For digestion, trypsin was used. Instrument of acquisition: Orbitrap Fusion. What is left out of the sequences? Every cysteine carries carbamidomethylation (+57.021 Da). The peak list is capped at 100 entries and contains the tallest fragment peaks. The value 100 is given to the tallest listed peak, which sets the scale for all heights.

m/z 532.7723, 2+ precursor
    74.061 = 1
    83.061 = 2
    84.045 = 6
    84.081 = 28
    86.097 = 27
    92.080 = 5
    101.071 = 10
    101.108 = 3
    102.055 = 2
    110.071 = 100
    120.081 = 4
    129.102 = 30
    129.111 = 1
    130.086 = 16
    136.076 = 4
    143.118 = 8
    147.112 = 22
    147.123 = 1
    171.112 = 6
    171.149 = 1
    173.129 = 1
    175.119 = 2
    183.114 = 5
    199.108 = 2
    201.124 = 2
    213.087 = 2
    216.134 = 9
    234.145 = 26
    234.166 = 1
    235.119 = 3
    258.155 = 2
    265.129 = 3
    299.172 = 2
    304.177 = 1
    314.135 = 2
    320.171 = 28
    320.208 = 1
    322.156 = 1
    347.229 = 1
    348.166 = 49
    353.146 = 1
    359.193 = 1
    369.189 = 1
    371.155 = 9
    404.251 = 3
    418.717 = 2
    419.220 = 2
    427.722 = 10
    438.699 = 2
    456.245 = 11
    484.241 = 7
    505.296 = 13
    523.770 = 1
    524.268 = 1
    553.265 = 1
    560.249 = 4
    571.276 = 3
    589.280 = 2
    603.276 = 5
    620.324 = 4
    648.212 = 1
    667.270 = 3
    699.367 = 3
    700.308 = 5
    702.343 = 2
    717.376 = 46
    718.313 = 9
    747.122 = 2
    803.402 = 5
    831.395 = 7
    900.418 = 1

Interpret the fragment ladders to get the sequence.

The precursor m/z of 532.7723 at charge 2+ translates to a neutral mass of 1063.530 Da.

Series: y; read from: C-terminus; start: water plus a proton (19.018):
y1 147.112: +128.094 = K
y2 234.145: +87.033 = S
y3 347.229: +113.084 = L/I
y4 404.251: +57.022 = G
y5 505.296: +101.045 = T
y6 620.324: +115.028 = D
y7 717.376: +97.052 = P
How far from the last y ion to MH+? 347.16 = a stretch of undetermined residues

From the N-terminus, the b series, with one proton (1.007) as its origin:
b(n) 348.166: +347.159 = a stretch of undetermined residues
b(n) 560.249: +212.083 = perhaps D + P (order unknown)
b(n) 718.313: +158.064 = perhaps A + S, or G + T (order unknown)
b(n) 831.395: +113.082 = L/I
Difference between MH+ less water and the last b ion: 215.13 = perhaps K + S (order unknown)

These singly charged ions give only part of the sequence: (347.159 Da)PDTGLSK. Each L may be isoleucine.

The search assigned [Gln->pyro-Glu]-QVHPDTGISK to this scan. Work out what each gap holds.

- [Gln->pyro-Glu]-QVH: calculated 347.159, observed 347.159
Whole peptide: calculated 1063.530 Da, measured 1063.530.

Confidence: confident
Ions assigned: Imm-T at 74.061; a1 at 84.045; Imm-K-NH3 at 84.081; Imm-L/I at 86.097; Imm-Q at 101.071; Imm-K at 101.108; Imm-H at 110.071; y1-H2O at 129.102; y1-NH3 at 130.086; int(GI-CO) at 143.118; y1 at 147.112; int(GI) at 171.112; int(IS-CO) at 173.129; a2 at 183.114; int(IS) at 201.124; int(PD) at 213.087; y2-H2O at 216.134; y2 at 234.145; int(HP) at 235.119; int(PDT) at 314.135; a3 at 320.171; y3 at 347.229; b3 at 348.166; y7++ at 359.193; int(PDTG) at 371.155; y4 at 404.251; y8-H2O++ at 418.717; y8++ at 427.722; int(PDTGI) at 484.241; y5 at 505.296; parent-H2O++ at 523.770; parent-H2O++ 13C at 524.268; b5 at 560.249; y6 at 620.324; y7-H2O at 699.367; b7-H2O at 700.308; y7 at 717.376; b7 at 718.313; a8 at 803.402; b8 at 831.395; b9-H2O at 900.418